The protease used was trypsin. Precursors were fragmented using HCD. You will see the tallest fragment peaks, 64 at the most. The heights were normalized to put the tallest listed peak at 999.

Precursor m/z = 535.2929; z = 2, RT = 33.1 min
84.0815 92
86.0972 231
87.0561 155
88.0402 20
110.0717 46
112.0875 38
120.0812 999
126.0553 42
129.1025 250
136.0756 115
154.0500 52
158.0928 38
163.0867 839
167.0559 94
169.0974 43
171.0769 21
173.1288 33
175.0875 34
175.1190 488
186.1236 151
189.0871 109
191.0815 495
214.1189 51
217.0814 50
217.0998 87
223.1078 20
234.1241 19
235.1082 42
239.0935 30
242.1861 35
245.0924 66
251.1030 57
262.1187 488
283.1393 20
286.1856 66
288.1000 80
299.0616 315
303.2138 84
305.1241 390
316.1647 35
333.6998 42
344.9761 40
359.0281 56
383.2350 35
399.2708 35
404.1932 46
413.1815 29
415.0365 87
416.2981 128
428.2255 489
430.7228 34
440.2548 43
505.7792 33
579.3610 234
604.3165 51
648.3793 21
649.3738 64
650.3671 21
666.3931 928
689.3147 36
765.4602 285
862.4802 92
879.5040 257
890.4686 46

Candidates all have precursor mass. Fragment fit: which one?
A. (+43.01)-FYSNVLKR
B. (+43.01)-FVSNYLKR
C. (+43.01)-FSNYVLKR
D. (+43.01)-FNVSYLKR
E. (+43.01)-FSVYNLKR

Answer: D, (+43.01)-FNVSYLKR. Matching b and y ions: 6 for A, 7 for B, 6 for C, 13 for D and 6 for E.

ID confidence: high, 99%
Ions assigned:
120.0812: Imm-F
666.3931: y5
163.0867: a1
191.0815: b1
175.1190: y1
305.1241: b2
765.4602: y6
879.5040: y7
579.3610: y4
86.0972: Imm-L/I
87.0561: Imm-N
186.1236: internal NV-CO
416.2981: y3
136.0756: Imm-Y
84.0815: Imm-K-NH3
862.4802: y7-NH3
303.2138: y2
288.1000: b2-NH3
286.1856: y2-NH3
251.1030: internal SY
214.1189: internal NV
404.1932: b3
440.2548: y7++
333.6998: y5++
158.0928: y1-NH3
112.0875: Imm-R-NH3
383.2350: y6++
399.2708: y3-NH3
242.1861: internal LK
648.3793: y5-H2O
223.1078: internal SY-CO